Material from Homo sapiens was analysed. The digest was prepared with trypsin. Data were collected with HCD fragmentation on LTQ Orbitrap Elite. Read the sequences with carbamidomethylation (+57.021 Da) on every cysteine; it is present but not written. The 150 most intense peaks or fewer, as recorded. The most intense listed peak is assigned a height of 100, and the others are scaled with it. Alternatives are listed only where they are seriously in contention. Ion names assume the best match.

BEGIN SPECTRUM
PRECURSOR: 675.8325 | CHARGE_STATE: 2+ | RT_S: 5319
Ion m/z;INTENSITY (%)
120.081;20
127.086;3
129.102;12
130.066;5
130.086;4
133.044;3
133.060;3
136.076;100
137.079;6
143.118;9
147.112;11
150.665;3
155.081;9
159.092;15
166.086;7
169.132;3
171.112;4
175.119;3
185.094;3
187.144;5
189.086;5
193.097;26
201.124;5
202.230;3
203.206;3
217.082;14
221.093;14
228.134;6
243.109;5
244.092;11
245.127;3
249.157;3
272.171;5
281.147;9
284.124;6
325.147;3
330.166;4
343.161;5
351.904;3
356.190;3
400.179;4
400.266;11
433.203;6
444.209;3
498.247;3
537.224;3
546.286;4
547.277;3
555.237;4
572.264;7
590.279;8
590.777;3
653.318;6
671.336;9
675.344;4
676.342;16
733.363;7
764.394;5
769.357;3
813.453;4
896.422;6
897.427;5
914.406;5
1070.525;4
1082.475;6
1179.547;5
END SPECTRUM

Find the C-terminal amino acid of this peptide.
Residue: valine (V).

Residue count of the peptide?
Residues: 12.

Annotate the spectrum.
- imm Y, 136.076
- b2, 217.082
- y2, 281.147
- b6, 671.336
- b5, 572.264
- imm Y M+1, 137.079
- b6-H2O, 653.318
- b8-H2O, 896.422
- a2, 189.086
- b8, 914.406
- b8-H2O M+1, 897.427
- int. QVD, 343.161
- b10, 1070.525
- b3, 330.166
- b5-NH3, 555.237
- int. DQVG, 400.179
- b4, 444.209
- int. LNQ, 356.190

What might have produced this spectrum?
SELNQVDQVGYV (confident)

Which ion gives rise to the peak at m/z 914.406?
At m/z 914.406 the ion is b8, which denotes the first 8 residues (SELNQVDQ), charge 1+.

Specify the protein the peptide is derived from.
Matrix metalloproteinase-9 (MMP9, P14780), residues 686 to 697.